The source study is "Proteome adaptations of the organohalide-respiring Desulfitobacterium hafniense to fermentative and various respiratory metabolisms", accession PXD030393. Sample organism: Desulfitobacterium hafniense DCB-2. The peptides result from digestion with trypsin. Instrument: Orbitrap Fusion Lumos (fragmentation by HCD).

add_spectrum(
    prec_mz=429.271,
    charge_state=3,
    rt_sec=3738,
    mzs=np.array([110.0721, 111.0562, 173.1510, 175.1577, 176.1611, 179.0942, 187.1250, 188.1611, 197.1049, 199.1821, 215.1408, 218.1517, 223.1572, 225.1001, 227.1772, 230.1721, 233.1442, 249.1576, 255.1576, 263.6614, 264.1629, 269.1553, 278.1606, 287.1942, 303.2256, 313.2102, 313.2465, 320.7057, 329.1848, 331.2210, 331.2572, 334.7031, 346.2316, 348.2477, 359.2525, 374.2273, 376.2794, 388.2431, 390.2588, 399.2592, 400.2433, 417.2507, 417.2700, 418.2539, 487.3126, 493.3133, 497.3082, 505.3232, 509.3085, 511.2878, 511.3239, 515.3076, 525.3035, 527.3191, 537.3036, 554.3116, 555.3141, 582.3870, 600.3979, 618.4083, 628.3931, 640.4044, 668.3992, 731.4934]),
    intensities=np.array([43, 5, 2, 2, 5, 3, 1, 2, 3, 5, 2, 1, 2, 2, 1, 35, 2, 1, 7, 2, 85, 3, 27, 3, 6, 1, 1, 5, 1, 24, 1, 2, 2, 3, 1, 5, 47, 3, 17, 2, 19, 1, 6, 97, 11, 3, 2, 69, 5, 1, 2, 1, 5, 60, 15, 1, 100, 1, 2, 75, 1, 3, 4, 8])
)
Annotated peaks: y1 +K(+229.16) 376.28, y2 +E 505.32, y3 +L 618.41, y4 +I 731.49, b1 +(+229.16)-T 331.22, b2 +S 418.25, b3 +H 555.31, b3^2 278.16, b4 +I 668.40, b4^2 334.70, y1-NH3 359.25, y2-H2O 487.31, y3-H2O 600.40, b2-H2O 400.24, b3-H2O 537.30, b3-H2O^2 269.16, a1 303.23, a2 390.26, a3 527.32, a4 640.40, SH-CO internal 197.10, IL-CO internal 199.18, SH internal 225.10, IL internal 227.18, H immonium 110.07, tag ion 230.17
Interpretation: (+229.16)-TSHILEK(+229.16)
Certainty: very high, 99%
Modified residues: a TMT 6/10/11-plex tag on the N-terminus and a TMT 6/10/11-plex tag on K7
Molecular formula: C52[13C]8H102N12[15N]2O16
Theoretical neutral mass: 1284.7807 Da
Share of listed intensity explained: 79%
Backbone bonds with an ion: 6 of 6
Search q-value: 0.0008
Protein match: Large ribosomal subunit protein bL35 (rpmI, B8FZK1)
Residues: 29-35
Peptide ends: one end was not made by the enzyme